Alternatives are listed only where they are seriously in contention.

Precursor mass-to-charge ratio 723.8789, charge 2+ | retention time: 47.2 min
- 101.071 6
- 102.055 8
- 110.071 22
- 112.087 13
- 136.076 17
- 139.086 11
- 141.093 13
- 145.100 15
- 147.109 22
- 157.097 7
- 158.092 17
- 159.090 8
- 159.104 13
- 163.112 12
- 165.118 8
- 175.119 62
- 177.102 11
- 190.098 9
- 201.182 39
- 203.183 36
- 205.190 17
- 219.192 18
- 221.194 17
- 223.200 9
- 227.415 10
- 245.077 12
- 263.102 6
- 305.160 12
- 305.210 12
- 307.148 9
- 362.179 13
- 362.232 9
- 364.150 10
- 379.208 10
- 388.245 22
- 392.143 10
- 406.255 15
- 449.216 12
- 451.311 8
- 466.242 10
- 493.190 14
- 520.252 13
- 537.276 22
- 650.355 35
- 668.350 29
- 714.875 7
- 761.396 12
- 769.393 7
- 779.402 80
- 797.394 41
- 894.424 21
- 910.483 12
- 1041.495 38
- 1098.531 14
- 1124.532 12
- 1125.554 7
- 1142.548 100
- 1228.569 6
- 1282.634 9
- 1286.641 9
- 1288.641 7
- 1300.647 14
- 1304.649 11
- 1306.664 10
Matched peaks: 175.12 y1, 379.21 y3, 466.24 y4, 537.28 y5, 650.36 y6, 779.40 y7, 894.42 y8, 1041.50 y9, 406.26 b1, 668.35 b3, 797.39 b4, 910.48 b5, 1125.55 b8, 158.09 y1-NH3, 305.16 y2-NH3, 362.18 y3-NH3, 449.22 y4-NH3, 520.25 y5-NH3, 761.40 y7-H2O, 714.88 precursor-H2O^2, 245.08 int DE, 263.10 int FD, 392.14 int FDE, 102.06 immonium E, 112.09 immonium R-NH3, 305.21 intact tag
Candidate peptides:
* [iTRAQ8plex]-TFDEIASGFR | 99%
Formula: C58[13C]7H99N16[15N]O20; Precursor mass error: -1.7 ppm; Matched intensity: 47%; Cleavages seen: 9 of 9; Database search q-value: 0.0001; Order not fixed by the main ion series: none

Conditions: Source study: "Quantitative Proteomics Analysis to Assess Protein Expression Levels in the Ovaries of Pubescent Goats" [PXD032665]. The sample was prepared from Capra hircus. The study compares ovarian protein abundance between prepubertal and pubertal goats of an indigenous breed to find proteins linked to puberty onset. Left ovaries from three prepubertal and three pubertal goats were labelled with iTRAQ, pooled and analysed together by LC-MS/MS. Conditions of this sample: strain: Anhui white goat; material: ovary; itraq mix: prepubertal and pubertal ovaries. Proteins were proteolysed with trypsin. Analysis was carried out on Q Exactive HF.